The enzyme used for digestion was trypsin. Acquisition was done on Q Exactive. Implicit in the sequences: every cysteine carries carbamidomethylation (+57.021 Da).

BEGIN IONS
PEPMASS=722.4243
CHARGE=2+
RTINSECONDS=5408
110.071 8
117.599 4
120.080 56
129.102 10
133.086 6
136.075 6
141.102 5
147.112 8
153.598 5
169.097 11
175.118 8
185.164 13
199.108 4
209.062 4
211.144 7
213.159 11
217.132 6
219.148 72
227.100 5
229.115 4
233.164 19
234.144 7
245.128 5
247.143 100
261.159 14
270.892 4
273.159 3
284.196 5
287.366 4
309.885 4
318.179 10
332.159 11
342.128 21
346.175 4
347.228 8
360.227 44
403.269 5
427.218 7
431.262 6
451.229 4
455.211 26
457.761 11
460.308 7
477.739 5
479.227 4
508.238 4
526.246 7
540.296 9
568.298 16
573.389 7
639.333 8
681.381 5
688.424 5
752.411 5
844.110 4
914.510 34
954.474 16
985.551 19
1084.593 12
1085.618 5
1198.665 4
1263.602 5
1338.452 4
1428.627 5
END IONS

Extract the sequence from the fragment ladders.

The precursor at m/z 722.4243, charge 2+, has a neutral mass of 1442.834 Da.

Beginning at water plus a proton (19.018), read the y ions from the C-terminus:
y1 147.112: +128.094 = K
y2 234.144: +87.032 = S
y3 347.228: +113.084 = L/I
y4 460.308: +113.080 = L/I
y5 573.389: +113.081 = L/I
y6 688.424: +115.035 = D
y8 914.510: +226.086 = tentatively E + P, order unknown
y9 985.551: +71.041 = A
The whole peptide (MH+) lies 458.29 above the last y ion, matching residues not identified by this step

b series | from N-terminus | start H+ (1.007):
b2 247.143: +246.136 = tentatively F + V, order unknown
b3 360.227: +113.084 = L/I

Joining the ladders at b 360.227 and y 985.551: 99.07 = V

Sequence with mass gaps: [246.136]LVA[226.086]DLLLSK. I and L are not distinguished.

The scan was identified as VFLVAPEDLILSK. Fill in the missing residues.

The gap of 246.136 is VF, calculated 246.137.
The gap of 226.086 is PE, calculated 226.095.
Calculated mass 1442.838 Da; observed 1442.834 Da.

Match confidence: 99%
Peak labels: 120.080 (Imm-F), 129.102 (y1-H2O), 141.102 (internal AP-CO), 147.112 (y1), 169.097 (internal AP), 185.164 (internal LV-CO), 199.108 (internal PE-CO), 213.159 (internal LV), 219.148 (a2), 227.100 (internal PE), 229.115 (internal DL), 233.164 (internal FL-CO), 234.144 (y2), 247.143 (b2), 261.159 (internal FL), 284.196 (internal LVA), 342.128 (internal PED), 347.228 (y3), 360.227 (b3), 431.262 (internal FLVA), 455.211 (internal PEDL), 457.761 (y8 2+), 460.308 (y4), 568.298 (internal PEDLI), 573.389 (y5), 681.381 (internal PEDLIL), 688.424 (y6), 914.510 (y8), 985.551 (y9)